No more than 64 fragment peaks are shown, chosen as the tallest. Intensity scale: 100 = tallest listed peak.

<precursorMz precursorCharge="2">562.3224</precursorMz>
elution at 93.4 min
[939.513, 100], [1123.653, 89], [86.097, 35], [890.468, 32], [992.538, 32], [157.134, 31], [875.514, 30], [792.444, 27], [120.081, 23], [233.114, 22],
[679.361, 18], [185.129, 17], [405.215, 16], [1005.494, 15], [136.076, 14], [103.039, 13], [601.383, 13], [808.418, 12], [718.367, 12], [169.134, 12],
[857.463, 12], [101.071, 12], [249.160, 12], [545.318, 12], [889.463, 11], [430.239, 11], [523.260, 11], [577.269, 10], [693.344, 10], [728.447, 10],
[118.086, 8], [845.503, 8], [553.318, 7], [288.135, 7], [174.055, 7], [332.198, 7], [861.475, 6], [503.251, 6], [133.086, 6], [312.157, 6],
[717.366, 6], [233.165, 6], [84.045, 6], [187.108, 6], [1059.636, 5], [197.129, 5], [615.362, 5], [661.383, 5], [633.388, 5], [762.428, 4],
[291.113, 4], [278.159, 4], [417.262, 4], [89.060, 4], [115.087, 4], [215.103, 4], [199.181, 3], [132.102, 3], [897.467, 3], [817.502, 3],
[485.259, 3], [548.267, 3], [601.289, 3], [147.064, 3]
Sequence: ALFIRPFM[Oxidation]L [0.99]
Elemental formula: C55H86N12O11S
Monoisotopic mass: 1122.6260 Da
Error: +3.8 ppm
Backbone bonds with an ion: 6 of 8
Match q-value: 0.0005
Taxon: Homo sapiens
Neutral mass: 1122.630 Da
Residues whose order the peaks leave open: A1-L2, P6-F7
Annotation: y7 = 939.51, Imm-L/I = 86.10, b8 = 992.54, a2 = 157.13, y7-CH4SO = 875.51, y6 = 792.44, Imm-F = 120.08, y5 = 679.36, b2 = 185.13, b5 = 601.38, y4 = 523.26, y6-CH4SO = 728.45, b7 = 845.50, precursor-H2O++ = 553.32, b3 = 332.20, y5-CH4SO = 615.36, int FIR = 417.26, y1 = 132.10, int RPFM[Oxidation] = 548.27

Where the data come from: organism=Homo sapiens. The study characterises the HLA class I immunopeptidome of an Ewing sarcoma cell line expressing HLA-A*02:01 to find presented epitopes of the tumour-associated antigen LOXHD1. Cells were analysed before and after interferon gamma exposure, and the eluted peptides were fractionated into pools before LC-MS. The spectra come from peptides that were not subjected to protease digestion. The instrument was Orbitrap Fusion.